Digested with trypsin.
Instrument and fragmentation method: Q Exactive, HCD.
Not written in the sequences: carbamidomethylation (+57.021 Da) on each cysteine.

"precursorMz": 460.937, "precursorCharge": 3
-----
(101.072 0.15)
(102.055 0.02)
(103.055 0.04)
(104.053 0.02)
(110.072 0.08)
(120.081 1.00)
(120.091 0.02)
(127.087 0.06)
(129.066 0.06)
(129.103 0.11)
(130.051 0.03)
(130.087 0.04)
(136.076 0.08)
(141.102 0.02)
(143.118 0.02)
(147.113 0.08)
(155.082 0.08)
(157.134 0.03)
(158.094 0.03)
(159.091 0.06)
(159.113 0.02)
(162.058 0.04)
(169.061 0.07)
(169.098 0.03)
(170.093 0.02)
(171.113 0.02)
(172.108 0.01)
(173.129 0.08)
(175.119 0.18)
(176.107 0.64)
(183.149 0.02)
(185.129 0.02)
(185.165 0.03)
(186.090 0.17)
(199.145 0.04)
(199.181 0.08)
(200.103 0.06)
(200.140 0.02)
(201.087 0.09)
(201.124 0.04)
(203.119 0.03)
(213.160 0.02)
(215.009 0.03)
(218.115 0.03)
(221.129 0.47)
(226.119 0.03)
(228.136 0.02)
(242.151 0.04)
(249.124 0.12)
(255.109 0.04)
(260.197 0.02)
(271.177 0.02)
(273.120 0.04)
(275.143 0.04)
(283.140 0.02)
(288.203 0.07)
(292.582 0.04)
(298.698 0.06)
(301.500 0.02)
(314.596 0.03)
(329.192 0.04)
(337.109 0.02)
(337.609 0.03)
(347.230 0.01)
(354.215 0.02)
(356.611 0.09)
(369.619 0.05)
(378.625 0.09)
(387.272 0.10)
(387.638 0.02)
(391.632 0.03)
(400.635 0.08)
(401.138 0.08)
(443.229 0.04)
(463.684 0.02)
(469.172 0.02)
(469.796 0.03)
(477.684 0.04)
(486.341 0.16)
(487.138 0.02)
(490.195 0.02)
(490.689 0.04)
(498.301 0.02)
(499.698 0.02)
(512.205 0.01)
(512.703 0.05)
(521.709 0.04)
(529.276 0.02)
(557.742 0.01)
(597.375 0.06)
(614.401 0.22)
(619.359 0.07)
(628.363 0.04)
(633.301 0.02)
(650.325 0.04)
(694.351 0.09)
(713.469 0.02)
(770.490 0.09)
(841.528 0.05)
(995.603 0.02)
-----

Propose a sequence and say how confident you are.
GQSLGPAGVQVVLR [very high, 99%]

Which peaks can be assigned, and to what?
101.072 Imm-Q, 158.094 a2+, 169.061 b2-NH3+, 175.119 y1+, 186.090 b2+, 226.119 GPA internal, 228.136 AGV internal, 255.109 b3-H2O+, 271.177 y2-NH3+, 273.120 b3+, 283.140 GPAG internal, 288.203 y2+, 387.272 y3+, 443.229 b5+, 469.796 y9++, 486.341 y4+, 498.301 y10++, 597.375 y5-NH3+, 614.401 y5+, 650.325 b8-H2O+, 713.469 y6+, 770.490 y7+, 841.528 y8+, 995.603 y10+

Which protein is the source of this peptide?
Prealbumin-like fold domain-containing protein (PM5, A0A8V0ZFY8, Gallus gallus), residues 127 to 140.

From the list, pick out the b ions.
b2, b3 and b5.